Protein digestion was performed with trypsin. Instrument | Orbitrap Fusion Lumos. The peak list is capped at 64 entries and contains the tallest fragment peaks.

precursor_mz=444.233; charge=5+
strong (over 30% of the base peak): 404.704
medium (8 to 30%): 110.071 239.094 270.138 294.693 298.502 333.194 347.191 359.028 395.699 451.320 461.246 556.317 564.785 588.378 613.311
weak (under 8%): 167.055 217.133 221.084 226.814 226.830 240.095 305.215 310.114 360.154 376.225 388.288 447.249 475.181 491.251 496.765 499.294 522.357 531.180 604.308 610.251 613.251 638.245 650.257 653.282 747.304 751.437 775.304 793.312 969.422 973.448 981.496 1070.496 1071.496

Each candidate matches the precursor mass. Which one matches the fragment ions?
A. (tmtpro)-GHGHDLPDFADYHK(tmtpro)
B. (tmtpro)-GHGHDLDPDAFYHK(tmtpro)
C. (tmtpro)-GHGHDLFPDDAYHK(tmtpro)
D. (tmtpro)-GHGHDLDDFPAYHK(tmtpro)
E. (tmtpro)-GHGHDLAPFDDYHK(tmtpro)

Final answer: E, (tmtpro)-GHGHDLAPFDDYHK(tmtpro). Compare the matched b and y ions: 11 for A, 11 for B, 11 for C, 11 for D and 16 for E.

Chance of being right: 0.99
Marked peaks:
* 110.071 = imm H
* 270.138 = b5+++
* 294.693 = y2++
* 305.215 = whole tag
* 310.114 = GHD internal
* 347.191 = b4++
* 360.154 = PFD internal
* 376.225 = y3++
* 395.699 = b5-H2O++
* 404.704 = b5++
* 451.320 = y1
* 461.246 = b6++
* 475.181 = PFDD internal
* 491.251 = y5++
* 496.765 = b7++
* 499.294 = b2
* 531.180 = DDYH internal
* 556.317 = b3
* 564.785 = y6++
* 588.378 = y2
* 604.308 = y7-H2O++
* 613.311 = y7++
* 638.245 = PFDDY internal
* 751.437 = y3
* 775.304 = PFDDYH internal
* 981.496 = y5